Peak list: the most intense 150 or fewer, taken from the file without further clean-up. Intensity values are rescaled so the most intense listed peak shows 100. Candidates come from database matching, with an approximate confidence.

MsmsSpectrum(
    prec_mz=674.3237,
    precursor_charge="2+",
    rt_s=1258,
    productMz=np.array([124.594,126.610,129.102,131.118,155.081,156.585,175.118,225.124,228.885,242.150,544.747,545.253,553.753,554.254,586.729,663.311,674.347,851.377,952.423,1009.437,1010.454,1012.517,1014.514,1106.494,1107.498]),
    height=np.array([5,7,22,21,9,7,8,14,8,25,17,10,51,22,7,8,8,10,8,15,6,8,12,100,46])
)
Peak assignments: y(10) 1106.494; y(10)++ 553.753; y(10) M+1 1107.498; b(2) 242.150; y(10)++ M+1 554.254; y(10)-H2O++ 544.747; y(9) 1009.437; b(2)-NH3 225.124; y(7) 851.377; y(10)-H2O++ M+1 545.253; int. PG 155.081; y(8) 952.423; y(5) 663.311; y(1) 175.118
Possible peptides:
1. IQPGTGMMEIDR (prob. 0.99)
Formula: C55H94N16O19S2
Calculated mass: 1346.6323 Da
Error: +0.4 ppm
Intensity explained: 75%
Cleavages seen: 6 of 11
Neutral mass: 1346.633 Da
Order taken from the database: I1-Q2, G6-M7, M8-D11

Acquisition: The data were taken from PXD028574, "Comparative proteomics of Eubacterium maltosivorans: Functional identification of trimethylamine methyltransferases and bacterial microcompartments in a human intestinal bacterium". The sample was obtained from Eubacterium maltosivorans. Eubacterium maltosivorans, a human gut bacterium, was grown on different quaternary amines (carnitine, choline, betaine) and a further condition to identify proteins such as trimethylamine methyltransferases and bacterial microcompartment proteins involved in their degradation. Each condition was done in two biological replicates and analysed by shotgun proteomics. Experimental condition: material: cells; medium: basal medium with 2.5 g/L peptone and 2.5 g/L yeast extract; time: late exponential phase. Protease for the digest: trypsin. MS instrument: Orbitrap Exploris 480 | fragmentation: HCD.